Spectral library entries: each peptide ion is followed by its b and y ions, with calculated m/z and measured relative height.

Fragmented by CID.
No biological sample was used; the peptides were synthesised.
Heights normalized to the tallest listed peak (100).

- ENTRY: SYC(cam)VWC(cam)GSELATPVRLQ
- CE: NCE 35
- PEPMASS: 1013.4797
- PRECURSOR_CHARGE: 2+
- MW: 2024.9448
m/e	intensity	annotation
411.133	4	b3
416.262	7	y3
449.279	1	y8^2
510.202	2	b4
515.330	1	y4
557.317	1	y10^2
585.828	1	y11^2
612.383	100	y5
696.281	6	b5
713.430	46	y6
784.468	20	y7
808.417	3	y14^2
856.312	5	b6
883.903	5	b15^2
888.432	8	y15^2
897.552	13	y8
913.333	3	b7
940.445	13	b16^2
1000.365	2	b8
1026.594	5	y9
1113.626	4	y10
1129.408	5	b9
1170.648	11	y11
1242.492	8	b10
1313.529	21	b11
1330.678	11	y12
1414.577	32	b12
1511.629	1	b13
1516.758	9	y13
1610.698	4	b14
1615.826	2	y14
1766.799	2	b15
1775.857	1	y15
1879.883	1	b16

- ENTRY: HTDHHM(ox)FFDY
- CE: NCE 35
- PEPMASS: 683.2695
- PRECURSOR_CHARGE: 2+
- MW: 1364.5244
m/e	intensity	annotation
239.114	2	b2
297.108	3	y2
354.141	10	b3
388.151	5	b6^2
438.173	7	y6^2
444.177	4	y3
461.685	11	b7^2
491.200	6	b4
535.219	22	b8^2
564.216	3	y8^2
591.245	10	y4
592.733	100	b9^2
614.740	6	y9^2
628.259	10	b5
738.280	3	y5
775.294	10	b6
875.339	6	y6
922.362	8	b7
1012.398	8	y7
1069.431	1	b8
1127.425	3	y8
1184.458	2	b9
1228.473	2	y9

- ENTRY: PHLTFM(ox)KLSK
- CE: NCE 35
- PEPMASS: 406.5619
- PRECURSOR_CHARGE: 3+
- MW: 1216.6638
m/e	intensity	annotation
118.063	1	b2^2
147.113	1	y1
174.118	1	y3^2
225.129	1	b4^2
234.145	2	y2
235.119	15	b2
238.166	1	y4^2
311.683	2	y5^2
347.229	6	y3
348.203	2	b3
372.181	2	b6^2
385.217	100	y6^2
435.741	6	y7^2
436.228	6	b7^2
449.251	3	b4
475.324	4	y4
492.283	23	y8^2
492.770	17	b8^2
536.286	5	b9^2
560.813	13	y9^2
596.319	2	b5
622.359	2	y5
743.354	1	b6
769.428	1	y6
870.475	1	y7
871.449	1	b7
983.559	1	y8
984.534	1	b8

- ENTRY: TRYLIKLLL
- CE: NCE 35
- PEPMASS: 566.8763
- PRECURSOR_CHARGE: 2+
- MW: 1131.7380
m/e	intensity	annotation
245.186	12	y2
258.156	3	b2
300.228	1	y5^2
324.197	1	b5^2
358.270	3	y3
388.245	7	b6^2
421.219	1	b3
438.302	3	y7^2
444.787	74	b7^2
486.365	11	y4
501.329	100	b8^2
516.352	1	y8^2
534.303	15	b4
599.449	1	y5
647.388	50	b5
712.533	1	y6
775.482	33	b6
875.596	3	y7
888.567	33	b7
1001.651	4	b8

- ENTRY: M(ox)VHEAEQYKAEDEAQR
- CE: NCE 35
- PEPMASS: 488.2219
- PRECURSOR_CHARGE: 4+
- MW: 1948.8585
m/e	intensity	annotation
152.092	1	y2^2
175.119	6	y1
187.611	10	y3^2
192.589	1	b3^2
247.111	2	b2
252.132	2	y4^2
257.110	1	b4^2
292.628	7	b5^2
303.178	57	y2
309.646	5	y5^2
316.158	3	y8^3
357.150	56	b6^2
370.512	3	y9^3
374.167	81	y6^2
374.215	81	y3
378.175	1	b9^3
384.170	3	b3
409.686	4	y7^2
413.198	21	y10^3
421.179	36	b7^2
444.868	15	b11^3
456.213	9	y11^3
473.733	16	y8^2
479.892	100	y12^3
503.257	24	y4
513.213	3	b4
522.906	2	y13^3
526.224	44	b13^3
549.903	21	b14^3
555.265	50	y9^2
566.758	3	b9^2
568.592	15	y14^3
584.250	12	b5
601.615	12	y15^3
602.277	13	b10^2
618.284	8	y5
619.294	77	y10^2
666.798	32	b11^2
683.815	11	y11^2
713.292	19	b6
719.334	2	y12^2
724.312	71	b12^2
747.327	2	y6
783.855	1	y13^2
788.833	87	b13^2
818.364	2	y7
824.351	4	b14^2
841.351	6	b7
888.381	1	b15^2
901.919	1	y15^2
946.459	1	y8
1004.414	3	b8
1109.522	1	y9
1132.509	1	b9
1203.546	1	b10

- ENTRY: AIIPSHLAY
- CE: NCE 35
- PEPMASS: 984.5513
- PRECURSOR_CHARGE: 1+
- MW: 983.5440
m/e	intensity	annotation
298.213	1	b3
366.202	6	y3
395.265	1	b4
482.297	1	b5
503.261	9	y4
590.293	1	y5
619.356	37	b6
687.346	100	y6
732.440	68	b7
800.430	20	y7
803.477	65	b8
913.514	1	y8

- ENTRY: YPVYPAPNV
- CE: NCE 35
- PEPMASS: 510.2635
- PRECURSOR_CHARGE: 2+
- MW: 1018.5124
m/e	intensity	annotation
232.129	6	y2
261.123	4	b2
329.182	71	y3
360.192	9	b3
400.219	4	y4
497.272	40	y5
523.255	27	b4
620.308	3	b5
660.335	4	y6
691.345	100	b6
759.404	6	y7
788.398	8	b7
856.456	2	y8
902.441	67	b8

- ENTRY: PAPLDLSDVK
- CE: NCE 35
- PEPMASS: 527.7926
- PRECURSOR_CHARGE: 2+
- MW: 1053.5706
m/e	intensity	annotation
169.097	11	b2
246.181	16	y2
266.150	1	b3
281.166	1	y5^2
361.208	1	y3
379.234	1	b4
395.221	1	y7^2
443.748	93	y8^2
448.240	3	y4
479.266	5	y9^2
494.261	5	b5
561.324	8	y5
607.345	1	b6
676.351	6	y6
694.377	1	b7
789.435	2	y7
809.404	23	b8
886.488	100	y8
908.472	1	b9
957.525	2	y9

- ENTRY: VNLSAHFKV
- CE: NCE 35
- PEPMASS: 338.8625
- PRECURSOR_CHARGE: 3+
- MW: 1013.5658
m/e	intensity	annotation
118.086	1	y1
197.128	4	y3^2
214.119	11	b2
246.181	1	y2
265.658	1	y4^2
301.176	1	y5^2
311.669	1	b6^2
327.203	2	b3
344.692	2	y6^2
385.203	1	b7^2
393.250	1	y3
401.235	100	y7^2
414.235	1	b4
458.256	70	y8^2
485.272	1	b5
530.309	1	y4
601.346	1	y5
622.331	1	b6
688.378	1	y6

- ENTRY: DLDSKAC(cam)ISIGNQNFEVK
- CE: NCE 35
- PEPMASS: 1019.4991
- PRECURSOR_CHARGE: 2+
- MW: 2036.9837
m/e	intensity	annotation
344.145	3	b3
375.224	3	y3
431.177	5	b4
522.292	5	y4
552.274	1	b10^2
559.272	7	b5
568.291	1	y10^2
630.309	15	b6
636.335	7	y5
740.367	1	y13^2
758.857	1	b14^2
764.394	6	y6
790.340	12	b7
804.414	12	y14^2
832.391	3	b15^2
847.930	55	y15^2
878.437	12	y7
903.424	34	b8
905.444	18	y16^2
935.458	87	y8
961.986	23	y17^2
990.456	10	b9
1048.542	26	y9
1103.540	24	b10
1135.574	100	y10
1160.562	3	b11
1248.658	26	y11
1274.604	5	b12
1402.663	5	b13
1408.689	43	y12
1479.726	43	y13
1516.706	4	b14
1607.821	2	y14
1663.774	3	b15
1694.853	1	y15
1792.817	13	b16
1809.880	1	y16
1891.885	2	b17
1922.964	1	y17